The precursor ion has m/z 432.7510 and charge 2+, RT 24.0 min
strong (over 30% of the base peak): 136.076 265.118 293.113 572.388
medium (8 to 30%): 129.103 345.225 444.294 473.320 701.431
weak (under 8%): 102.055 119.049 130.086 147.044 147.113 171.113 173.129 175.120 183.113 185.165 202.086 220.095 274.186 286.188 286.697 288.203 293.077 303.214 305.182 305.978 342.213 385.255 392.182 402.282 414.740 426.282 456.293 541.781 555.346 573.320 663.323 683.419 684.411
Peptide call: YEVAVRK
ID confidence: 99%
Mods: none | Formula: C39H65N11O11 | Calculated mass: 863.4865 Da | Error: +1.1 ppm | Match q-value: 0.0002 | Protein: Peroxisomal acyl-coenzyme A oxidase 1 (ACOX1, Q15067) | Taxon: Homo sapiens | Precursor neutral mass: 863.487 Da
Fragment assignments:
102.055  immonium E
129.103  y(1)-H2O
130.086  y(1)-NH3
136.076  immonium Y
147.113  y(1)
171.113  internal-VA
265.118  a(2)
286.188  y(2)-NH3
286.697  y(5)++
293.113  b(2)
303.214  y(2)
342.213  y(6)-H2O++
385.255  y(3)-NH3
392.182  b(3)
402.282  y(3)
426.282  internal-VAVR
456.293  y(4)-NH3
473.320  y(4)
572.388  y(5)
683.419  y(6)-H2O
684.411  y(6)-NH3
701.431  y(6)

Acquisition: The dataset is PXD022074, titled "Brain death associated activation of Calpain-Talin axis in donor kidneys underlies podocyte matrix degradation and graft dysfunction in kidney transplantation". The sample material stems from Homo sapiens. Sample details: run type: fraction series; material: kidney cortex biopsy, pooled; fraction: gel slice 14. Digestion: trypsin. Acquired on Q Exactive HF.